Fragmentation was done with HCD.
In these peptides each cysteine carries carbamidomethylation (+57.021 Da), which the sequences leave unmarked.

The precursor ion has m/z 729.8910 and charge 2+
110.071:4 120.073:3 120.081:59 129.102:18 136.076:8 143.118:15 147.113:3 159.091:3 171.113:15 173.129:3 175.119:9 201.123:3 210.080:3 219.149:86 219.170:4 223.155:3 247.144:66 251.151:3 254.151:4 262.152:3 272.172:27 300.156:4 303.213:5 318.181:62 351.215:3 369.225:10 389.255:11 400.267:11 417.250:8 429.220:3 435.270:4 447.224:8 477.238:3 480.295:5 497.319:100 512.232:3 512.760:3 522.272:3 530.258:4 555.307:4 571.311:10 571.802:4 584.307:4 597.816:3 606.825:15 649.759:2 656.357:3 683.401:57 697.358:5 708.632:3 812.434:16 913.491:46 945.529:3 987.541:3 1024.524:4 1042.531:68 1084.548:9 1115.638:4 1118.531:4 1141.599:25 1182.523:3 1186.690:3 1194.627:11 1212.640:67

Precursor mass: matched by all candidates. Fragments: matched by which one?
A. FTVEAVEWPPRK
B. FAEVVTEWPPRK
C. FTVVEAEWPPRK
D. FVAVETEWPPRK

D; FVAVETEWPPRK. b and y ions with a match: 8 for A, 9 for B, 7 for C and 16 for D.

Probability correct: 99%
Fragment ions:
ion	m/z
imm F	120.081
y(1)-H2O	129.102
int VA-CO	143.118
y(1)	147.113
imm W	159.091
int VA	171.113
a(2)	219.149
b(2)	247.144
int AVE	300.156
y(2)	303.213
b(3)	318.181
int PPR	351.215
a(4)	389.255
y(3)	400.267
b(4)	417.250
y(4)-NH3	480.295
y(4)	497.319
y(8)-H2O^2+	512.760
y(9)^2+	571.311
y(10)-H2O^2+	597.816
y(10)^2+	606.825
y(11)^2+	656.357
y(5)	683.401
y(6)	812.434
y(7)	913.491
y(8)-H2O	1024.524
y(8)	1042.531
y(9)	1141.599
y(10)-H2O	1194.627
y(10)	1212.640